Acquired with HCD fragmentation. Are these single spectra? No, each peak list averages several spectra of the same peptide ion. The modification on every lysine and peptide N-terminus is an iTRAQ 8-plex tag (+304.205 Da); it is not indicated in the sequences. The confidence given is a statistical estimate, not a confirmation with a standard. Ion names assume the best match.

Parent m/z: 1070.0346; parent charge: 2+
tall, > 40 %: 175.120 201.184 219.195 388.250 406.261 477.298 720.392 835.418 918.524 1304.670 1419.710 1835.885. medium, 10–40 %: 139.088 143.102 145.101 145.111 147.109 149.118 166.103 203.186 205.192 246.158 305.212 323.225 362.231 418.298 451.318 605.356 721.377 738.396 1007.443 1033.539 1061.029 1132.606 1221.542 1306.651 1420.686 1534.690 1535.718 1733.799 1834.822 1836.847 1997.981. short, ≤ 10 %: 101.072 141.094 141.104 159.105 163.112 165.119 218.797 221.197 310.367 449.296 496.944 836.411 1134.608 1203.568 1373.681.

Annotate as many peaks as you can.
175.120 y1
246.158 y2
918.524 y8
1033.539 y9
1132.606 y10
1304.670 y12
1419.710 y13
1534.690 y14
1733.799 y16
406.261 b1
477.298 b2
605.356 b3
720.392 b4
835.418 b5
1007.443 b7
1221.542 b9
1203.568 b9-H2O
1535.718 b12-H2O
449.296 a2
1061.029 precursor-H2O^2+
101.072 immonium Q
305.212 cleaved tag
836.411 b5 isotope

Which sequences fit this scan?
TAQDN(deam)GDVDFGQNLIAR (prob. 99%)

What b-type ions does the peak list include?
b1, b2, b3, b4, b5, b7 and b9.

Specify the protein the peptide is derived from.
Uncharacterized protein YcbX (ycbX, P75863), residues 234 to 250.

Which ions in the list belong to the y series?
y1, y2, y8, y9, y10, y12, y13, y14 and y16.